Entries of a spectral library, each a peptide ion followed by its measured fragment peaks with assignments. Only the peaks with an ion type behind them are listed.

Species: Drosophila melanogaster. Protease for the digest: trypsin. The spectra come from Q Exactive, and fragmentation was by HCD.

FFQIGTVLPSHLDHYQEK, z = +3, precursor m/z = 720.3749
m/z:120.08, ab:999, assignment:imm F
m/z:136.08, ab:414, assignment:imm Y
m/z:267.15, ab:383, assignment:a2
m/z:129.10, ab:339, assignment:y1-H2O
m/z:101.07, ab:338, assignment:imm Q
m/z:1253.59, ab:279, assignment:y10
m/z:627.30, ab:204, assignment:y10²⁺
m/z:423.20, ab:173, assignment:b3
m/z:110.07, ab:170, assignment:imm H
m/z:295.14, ab:155, assignment:b2
m/z:258.14, ab:142, assignment:y2-H2O
m/z:147.11, ab:107, assignment:y1
m/z:276.13, ab:105, assignment:internal FQ
m/z:201.12, ab:104, assignment:internal TV
m/z:214.15, ab:104, assignment:internal QI-CO
m/z:102.06, ab:99, assignment:imm E
m/z:704.33, ab:99, assignment:y5
m/z:812.41, ab:98, assignment:y14²⁺
m/z:683.84, ab:87, assignment:y11²⁺
m/z:171.11, ab:72, assignment:internal IG
m/z:185.09, ab:67, assignment:internal PS
m/z:242.15, ab:64, assignment:internal QI
m/z:173.13, ab:62, assignment:internal TV-CO
m/z:819.36, ab:55, assignment:y6
m/z:535.26, ab:55, assignment:y8²⁺
m/z:932.44, ab:54, assignment:y7
m/z:130.09, ab:53, assignment:y1-NH3
m/z:371.23, ab:47, assignment:internal IGTV
Estimated confidence: very likely, 90%